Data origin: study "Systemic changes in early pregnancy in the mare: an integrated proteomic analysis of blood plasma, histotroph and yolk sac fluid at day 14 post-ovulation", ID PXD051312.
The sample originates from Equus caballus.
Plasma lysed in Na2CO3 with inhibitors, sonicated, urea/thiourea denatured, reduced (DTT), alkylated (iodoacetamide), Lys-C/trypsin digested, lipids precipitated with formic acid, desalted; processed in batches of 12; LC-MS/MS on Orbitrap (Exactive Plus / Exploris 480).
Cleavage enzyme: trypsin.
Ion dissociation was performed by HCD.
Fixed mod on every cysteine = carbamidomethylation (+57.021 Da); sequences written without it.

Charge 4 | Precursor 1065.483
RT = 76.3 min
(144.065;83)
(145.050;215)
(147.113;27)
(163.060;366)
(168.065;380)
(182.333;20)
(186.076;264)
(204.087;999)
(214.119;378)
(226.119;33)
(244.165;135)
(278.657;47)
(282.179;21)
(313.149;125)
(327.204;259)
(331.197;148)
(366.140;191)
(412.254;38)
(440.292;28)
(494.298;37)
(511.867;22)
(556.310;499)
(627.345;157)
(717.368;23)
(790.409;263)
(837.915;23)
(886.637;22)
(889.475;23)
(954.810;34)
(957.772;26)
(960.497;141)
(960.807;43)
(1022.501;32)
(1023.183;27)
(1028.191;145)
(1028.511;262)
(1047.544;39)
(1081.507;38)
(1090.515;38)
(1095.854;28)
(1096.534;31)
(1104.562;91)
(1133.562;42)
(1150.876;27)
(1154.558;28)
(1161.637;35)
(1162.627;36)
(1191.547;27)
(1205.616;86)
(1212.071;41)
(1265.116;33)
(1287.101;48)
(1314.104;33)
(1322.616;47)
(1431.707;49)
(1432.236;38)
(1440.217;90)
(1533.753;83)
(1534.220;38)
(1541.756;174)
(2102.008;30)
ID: VNLLAANTHNIHMN[Glycan:HexNAc2Hex6]MTGSGIYAPQSPK with an M+1 precursor
Match probability: 0.90
Mods: an N-glycan of composition HexNAc2Hex6 on N14; Intensity explained: 69%; Cleavages seen: 13 of 26; Protein match: Vanin 2 (VNN1, A0A5F5Q314); Order taken from the database: V1-N2, A5-I11, H12-M15, S18-I20, P23-Q24
Assigned peaks:
144.065	HexNAc fragment
147.113	y1
168.065	HexNAc-2H2O
186.076	HexNAc-H2O
204.087	HexNAc
214.119	b2
226.119	int. PQ
244.165	y2
278.657	y5++
313.149	int. PQS
327.204	b3
331.197	y3
366.140	HexHexNAc
412.254	int. NLLA
440.292	b4
494.298	b5-NH3
556.310	y5
627.345	y6
790.409	y7
837.915	b15++
1047.544	y10
1104.562	y11
1161.637	b11
1205.616	y12
1212.071	y23-NH3++
1440.217	Y0++
1541.756	Y1++